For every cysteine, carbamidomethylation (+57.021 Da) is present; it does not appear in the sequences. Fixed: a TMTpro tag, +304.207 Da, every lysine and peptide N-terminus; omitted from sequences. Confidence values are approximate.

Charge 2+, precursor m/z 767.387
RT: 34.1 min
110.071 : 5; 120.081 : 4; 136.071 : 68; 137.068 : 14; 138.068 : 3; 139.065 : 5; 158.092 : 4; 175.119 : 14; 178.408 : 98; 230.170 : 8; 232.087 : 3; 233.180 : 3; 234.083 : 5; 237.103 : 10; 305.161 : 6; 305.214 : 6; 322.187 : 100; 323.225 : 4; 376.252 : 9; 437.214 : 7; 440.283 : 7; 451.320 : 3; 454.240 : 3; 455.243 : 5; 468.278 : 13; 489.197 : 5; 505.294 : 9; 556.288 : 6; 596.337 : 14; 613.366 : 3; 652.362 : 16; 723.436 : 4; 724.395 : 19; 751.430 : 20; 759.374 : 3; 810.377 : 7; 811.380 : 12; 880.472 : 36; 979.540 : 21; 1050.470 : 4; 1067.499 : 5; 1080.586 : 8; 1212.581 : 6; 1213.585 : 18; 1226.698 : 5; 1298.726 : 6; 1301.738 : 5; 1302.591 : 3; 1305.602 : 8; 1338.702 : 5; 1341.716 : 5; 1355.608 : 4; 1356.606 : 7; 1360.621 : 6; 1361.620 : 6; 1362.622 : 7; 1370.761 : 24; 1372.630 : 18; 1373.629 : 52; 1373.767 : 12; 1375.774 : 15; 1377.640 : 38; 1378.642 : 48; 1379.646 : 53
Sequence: YQQPFEDFR
Confidence: near certain, 99%
Mods: only the fixed ones | Theoretical neutral mass: 1532.7584 Da | Cleavages seen: 6 of 8 | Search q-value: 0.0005 | Source protein: 1-phosphatidylinositol 4,5-bisphosphate phosphodiesterase gamma-1 (PLCG1, P19174) | Residues: 1253-1261 | Organism: Homo sapiens | Order not shown by the fragments: P4-E6
Ion assignments: y1 +R 175.119; y2 +F 322.187; y3 +D 437.214; y6 +PFE 810.377; b1 +Y 468.278; b2 +Q 596.337; b3 +Q 724.395; b7 1212.581; y1-NH3 158.092; y2-NH3 305.161; a1 440.283; int PFED 489.197; Imm-F 120.081; whole tag 305.214

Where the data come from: The sample was taken from Homo sapiens. Sample details: strain: HCT116; material: cell lysate; extract: soluble fraction after 48-58 °C heat gradient; multiplexed treatments: water control, O-acetyl-ADP-ribose, ADP-ribose, nicotinamide, NAD, AMP (1 mM each). The protein sample was treated with trypsin for digestion. Recorded with HCD fragmentation (instrument: Orbitrap Fusion Lumos).